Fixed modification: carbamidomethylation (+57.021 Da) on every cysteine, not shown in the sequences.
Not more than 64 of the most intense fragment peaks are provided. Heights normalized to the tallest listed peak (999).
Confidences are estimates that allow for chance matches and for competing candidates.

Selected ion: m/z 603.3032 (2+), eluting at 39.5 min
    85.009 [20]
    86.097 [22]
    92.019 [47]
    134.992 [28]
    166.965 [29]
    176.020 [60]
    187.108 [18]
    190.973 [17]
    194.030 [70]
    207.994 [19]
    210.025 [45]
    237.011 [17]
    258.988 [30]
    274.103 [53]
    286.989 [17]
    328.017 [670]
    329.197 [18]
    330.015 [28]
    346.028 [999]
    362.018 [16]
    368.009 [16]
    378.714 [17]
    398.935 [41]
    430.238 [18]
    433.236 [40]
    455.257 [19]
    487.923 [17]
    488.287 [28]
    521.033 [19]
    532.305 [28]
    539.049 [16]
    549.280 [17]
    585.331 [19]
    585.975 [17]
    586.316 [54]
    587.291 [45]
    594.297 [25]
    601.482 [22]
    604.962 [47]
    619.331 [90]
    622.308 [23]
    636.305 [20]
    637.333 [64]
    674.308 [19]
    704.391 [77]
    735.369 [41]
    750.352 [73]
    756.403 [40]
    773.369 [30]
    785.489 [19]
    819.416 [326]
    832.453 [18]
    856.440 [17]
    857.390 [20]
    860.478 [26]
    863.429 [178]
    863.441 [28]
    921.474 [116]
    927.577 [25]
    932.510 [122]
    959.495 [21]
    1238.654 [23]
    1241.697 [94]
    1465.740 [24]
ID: SGEIDTAVSQAK
Probability: 90%
Close rivals: none
PTMs: none; Elemental formula: C49H84N14O21; Monoisotopic mass: 1204.5935 Da; Intensity explained: 19%; Neutral mass: 1204.592 Da; Stretches of unproven order: S1-E3, T6-A7, S9-K12
Ion assignments:
y(8)	819.416
y(9)	932.510
y(7)	704.391
y(6)-NH3	586.316
b(3)	274.103
y(4)	433.236
b(8)	773.369
y(5)	532.305
precursor-H2O++	594.297
L/I immonium	86.097
y(6)-H2O	585.331
b(7)	674.308

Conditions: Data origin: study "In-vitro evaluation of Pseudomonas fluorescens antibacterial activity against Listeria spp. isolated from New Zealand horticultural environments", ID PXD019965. The specimen is from Pseudomonas fluorescens. Conditions of this sample: material: cells; medium: BHI broth; time: 24 h growth; extract: whole-cell lysate, tryptic digest. Proteins were subjected to digestion with trypsin. Analysis was carried out on TripleTOF 6600.